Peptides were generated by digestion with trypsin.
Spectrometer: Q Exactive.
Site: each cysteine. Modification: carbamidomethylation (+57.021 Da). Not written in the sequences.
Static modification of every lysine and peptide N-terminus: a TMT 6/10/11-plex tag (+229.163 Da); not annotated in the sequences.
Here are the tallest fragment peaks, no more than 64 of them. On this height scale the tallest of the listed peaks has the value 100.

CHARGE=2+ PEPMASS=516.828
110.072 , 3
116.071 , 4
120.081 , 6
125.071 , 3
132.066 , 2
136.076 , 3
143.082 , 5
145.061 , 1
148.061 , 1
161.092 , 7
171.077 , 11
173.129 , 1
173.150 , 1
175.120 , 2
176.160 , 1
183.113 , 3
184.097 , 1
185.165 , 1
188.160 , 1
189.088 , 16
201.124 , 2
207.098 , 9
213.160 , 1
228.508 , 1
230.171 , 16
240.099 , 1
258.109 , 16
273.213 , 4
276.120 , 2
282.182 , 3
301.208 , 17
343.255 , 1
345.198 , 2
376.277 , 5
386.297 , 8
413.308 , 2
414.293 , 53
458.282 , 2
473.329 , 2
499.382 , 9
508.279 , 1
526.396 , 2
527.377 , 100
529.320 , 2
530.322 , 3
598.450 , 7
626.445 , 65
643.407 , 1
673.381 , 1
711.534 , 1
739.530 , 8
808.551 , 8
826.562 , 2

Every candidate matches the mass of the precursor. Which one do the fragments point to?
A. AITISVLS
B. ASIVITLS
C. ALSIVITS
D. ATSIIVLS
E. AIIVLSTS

Best fit: E

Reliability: 0.98
Assigned peaks: 173.129 [int LS-CO] | 183.113 [int LS-H2O] | 185.165 [int IV-CO] | 189.088 [y2-H2O] | 201.124 [int LS] | 207.098 [y2] | 213.160 [int IV] | 230.171 [tag ion] | 273.213 [a1] | 276.120 [y3-H2O] | 301.208 [b1] | 386.297 [a2] | 414.293 [b2] | 499.382 [a3] | 527.377 [b3] | 598.450 [a4] | 626.445 [b4] | 711.534 [a5] | 739.530 [b5] | 808.551 [b6-H2O] | 826.562 [b6]